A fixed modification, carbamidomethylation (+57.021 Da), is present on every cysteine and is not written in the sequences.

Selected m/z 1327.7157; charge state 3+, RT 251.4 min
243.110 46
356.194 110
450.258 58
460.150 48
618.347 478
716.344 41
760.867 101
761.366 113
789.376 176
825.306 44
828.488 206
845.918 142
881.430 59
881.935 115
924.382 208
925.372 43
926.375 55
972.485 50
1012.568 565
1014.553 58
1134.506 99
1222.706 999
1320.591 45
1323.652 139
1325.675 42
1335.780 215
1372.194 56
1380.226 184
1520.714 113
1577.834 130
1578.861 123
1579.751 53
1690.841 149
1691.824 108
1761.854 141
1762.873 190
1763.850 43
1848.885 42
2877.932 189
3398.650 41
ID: (ac)-MNGDMPHVPITTLAGIASLTDLLNQLPLPSPLPATTTK [very likely, 90%]
Modifications: acetylation on the N-terminus
Explained intensity: 83%
Bonds covered: 15 of 37
Protein: Nipped-B-like protein (NIPBL, Q6KC79)
Protein positions: 1-38
Taxon: Homo sapiens
Assigned peaks: 1222.706 = y12; 1012.568 = y10; 618.347 = y6; 1335.780 = y13; 924.382 = b8; 828.488 = y8; 1762.873 = b17 13C; 1380.226 = b26++; 789.376 = b15++; 1690.841 = b16; 845.918 = b16++; 1761.854 = b17; 1323.652 = b25++; 881.935 = b17++ 13C; 761.366 = b14++ 13C; 1520.714 = b14; 356.194 = internal LNQ; 760.867 = b14++; 1134.506 = b10; 881.430 = b17++; 450.258 = y4; 972.485 = b19-H2O++; 460.150 = b4; 243.110 = internal NQ; 825.306 = b7; 1848.885 = b18; 716.344 = b13-H2O++

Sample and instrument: The origin of the sample is Homo sapiens. Sample details: material: cell line; clinical group: cervical cancer; strain: ME180C13. Protease used: trypsin. The fragments were produced by HCD.